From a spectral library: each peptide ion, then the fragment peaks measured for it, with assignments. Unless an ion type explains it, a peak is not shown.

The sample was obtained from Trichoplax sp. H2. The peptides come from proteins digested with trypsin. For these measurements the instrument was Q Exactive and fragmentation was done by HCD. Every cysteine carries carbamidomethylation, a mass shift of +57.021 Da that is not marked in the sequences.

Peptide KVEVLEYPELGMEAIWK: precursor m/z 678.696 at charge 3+
'147.112','35.4'(y1)  '159.091','27.9'(imm W)  '171.111','12.1'(internal LG)  '185.164','18.0'(internal VL-CO)  '199.107','33.6'(internal PE-CO)
'201.122','25.8'(internal VE-CO)  '213.158','13.3'(internal VL)  '215.138','19.4'(internal LE-CO)  '227.101','67.5'(internal PE)  '229.117','15.5'(internal VE)
'243.133','14.2'(internal LE)  '261.089','12.3'(internal ME)  '333.190','56.8'(y2)  '340.184','13.1'(b3-NH3)  '342.199','12.3'(internal EVL)
'389.146','20.0'(internal GMEA)  '446.275','14.2'(y3)  '456.278','12.2'(b4)  '517.312','14.0'(y4)  '569.365','15.6'(b5)
'578.286','18.4'(y10-H2O++)  '587.300','38.3'(y10++)  '646.352','15.2'(y5)  '660.320','19.5'(y11-NH3++)  '698.409','37.5'(b6)
'777.392','12.4'(y6)  '834.412','100.0'(y7)  '861.466','70.6'(b7)  '947.493','42.1'(y8)  '1076.536','16.9'(y9)
'1087.559','44.6'(b9)  '1173.588','19.4'(y10)
Match probability: 0.90

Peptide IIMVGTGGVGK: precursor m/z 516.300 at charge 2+
'72.081','15.7'(imm V)  '74.061','5.5'(imm T)  '84.081','12.1'(imm K-NH3)  '86.097','100.0'(imm L/I)  '104.053','5.5'(imm M)
'129.102','15.1'(y1-H2O)  '130.086','5.3'(y1-NH3)  '141.066','1.3'(internal GT-H2O)  '147.113','7.7'(y1)  '159.076','3.7'(internal GT)
'199.180','42.0'(a2)  '204.134','6.0'(y2)  '217.137','1.3'(internal IM-CO)  '227.175','22.2'(b2)  '245.132','1.4'(internal IM)
'358.214','3.1'(b3)  '417.244','2.6'(y5)  '518.293','1.4'(y6)  '557.308','1.3'(y7-H2O)  '575.314','14.3'(y7)
'674.383','8.7'(y8)  '787.409','2.3'(y9-H2O)  '805.421','17.6'(y9)
Match probability: 0.99

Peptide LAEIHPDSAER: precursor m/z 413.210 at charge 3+
'86.097','100.0'(imm L/I)  '102.055','1.5'(imm E)  '110.071','68.6'(imm H)  '157.133','17.8'(a2)  '173.091','3.8'(internal AE-CO)
'175.119','12.9'(y1)  '185.129','7.6'(b2)  '201.087','7.9'(internal AE)  '223.155','3.4'(internal IH-CO)  '235.118','4.0'(internal HP)
'251.150','10.5'(internal IH)  '337.658','4.9'(y6++)  '362.181','4.3'(internal EIH-H2O)  '380.191','6.9'(internal EIH)  '397.181','1.5'(y7-H2O++)
'406.187','16.9'(y7++)  '451.230','7.7'(internal AEIH)  '462.231','14.8'(y4)  '518.245','5.8'(y9-H2O++)  '562.770','8.3'(y10++)
'577.258','2.2'(y5)  '674.309','51.1'(y6)  '811.365','4.1'(y7)
Match probability: 0.99

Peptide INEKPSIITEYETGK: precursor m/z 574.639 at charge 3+
'84.045','9.1'(imm E-H2O)  '84.081','18.4'(imm K-NH3)  '86.097','100.0'(imm L/I)  '87.056','6.9'(imm N)  '102.055','6.0'(imm E)
'129.102','24.0'(y1-H2O)  '130.086','5.9'(y1-NH3)  '136.075','13.9'(imm Y)  '147.112','9.6'(y1)  '173.128','32.3'(internal SI-CO)
'183.113','3.3'(internal SI-H2O)  '185.092','1.7'(internal PS)  '187.108','12.5'(y2-NH3)  '187.144','2.7'(internal IT-CO)  '201.123','12.2'(internal SI)
'203.102','2.7'(internal TE-CO)  '204.135','3.6'(y2)  '215.139','5.6'(internal IT)  '216.097','2.9'(internal NE-CO)  '228.133','4.9'(b2)
'231.096','1.5'(internal TE)  '240.134','3.7'(internal EK-H2O)  '244.092','1.4'(internal NE)  '258.143','3.0'(internal EK)  '280.164','2.7'(internal PSI-H2O)
'298.176','3.0'(internal PSI)  '305.181','8.1'(y3)  '357.177','2.7'(b3)  '434.224','1.6'(y4)  '597.285','4.8'(y5)
'726.324','2.9'(y6)  '782.435','7.2'(b7)  '827.377','9.2'(y7)
Match probability: 0.99

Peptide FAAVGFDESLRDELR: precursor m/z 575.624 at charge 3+
'84.045','11.4'(imm E-H2O)  '86.097','85.4'(imm L/I)  '88.040','2.6'(imm D)  '102.055','4.0'(imm E)  '120.081','92.4'(imm F)
'143.118','9.2'(internal AV-CO)  '158.092','2.8'(y1-NH3)  '171.112','3.0'(internal AV)  '173.128','100.0'(internal SL-CO)  '175.119','22.7'(y1)
'183.112','3.0'(internal SL-H2O)  '191.118','36.2'(a2)  '201.123','22.3'(internal SL)  '215.140','8.0'(internal EL-CO)  '217.081','2.4'(internal ES)
'219.113','38.4'(b2)  '243.134','3.8'(internal EL)  '288.203','26.8'(y2)  '290.150','18.2'(b3)  '509.264','3.1'(y8++)
'509.770','3.1'(y8++ 13C)  '640.310','3.8'(y10++)  '668.833','31.9'(y11++)  '718.357','15.4'(y12++)  '753.882','29.7'(y13++)
'789.407','3.5'(y14++)
Match probability: 0.99